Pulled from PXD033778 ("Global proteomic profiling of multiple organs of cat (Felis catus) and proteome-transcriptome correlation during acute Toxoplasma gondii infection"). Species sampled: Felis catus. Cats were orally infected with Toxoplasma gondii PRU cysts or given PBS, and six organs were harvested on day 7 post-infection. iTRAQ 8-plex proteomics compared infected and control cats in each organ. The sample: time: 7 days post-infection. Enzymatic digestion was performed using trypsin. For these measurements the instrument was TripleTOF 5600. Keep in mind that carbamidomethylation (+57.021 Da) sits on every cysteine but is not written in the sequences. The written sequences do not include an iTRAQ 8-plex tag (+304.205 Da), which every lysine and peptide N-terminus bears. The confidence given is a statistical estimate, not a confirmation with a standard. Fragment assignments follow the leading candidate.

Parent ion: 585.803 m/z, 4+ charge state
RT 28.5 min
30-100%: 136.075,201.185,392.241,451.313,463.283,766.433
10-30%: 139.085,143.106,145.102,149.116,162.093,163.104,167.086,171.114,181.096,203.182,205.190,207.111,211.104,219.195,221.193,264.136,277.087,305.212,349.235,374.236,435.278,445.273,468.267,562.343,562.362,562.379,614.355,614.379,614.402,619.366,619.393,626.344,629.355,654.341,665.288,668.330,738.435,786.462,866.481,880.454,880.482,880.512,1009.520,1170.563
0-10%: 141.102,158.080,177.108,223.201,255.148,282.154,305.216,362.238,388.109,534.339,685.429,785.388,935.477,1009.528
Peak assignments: y1 +K 451.313; y2 +Y 614.379; y3 +A 685.429; y4 +T 786.462; b1 +S 392.241; b2 +A 463.283; b3 +V 562.343; b4 +G 619.366; b5 +F 766.433; b6 +N 880.482; b7 +E 1009.528; b2-H2O 445.273; a2 435.278; AV internal 171.114; imm Y 136.075; tag ion 305.212
Putative IDs:
1. SAVGFNEM[+15.9949]EAPTTAYK (prob. 99%)
PTMs: oxidation on M8
Elemental formula: C89[13C]14H162N24[15N]2O33S
Calculated mass: 2339.1929 Da
Share of listed intensity explained: 42%
Bond coverage: 11 of 15
Protein match: SH3 domain-containing protein (HCLS1, A0ABI7YSE6)
Position in protein: 208-223
Taxon: Felis catus
Order taken from the database: M8-T12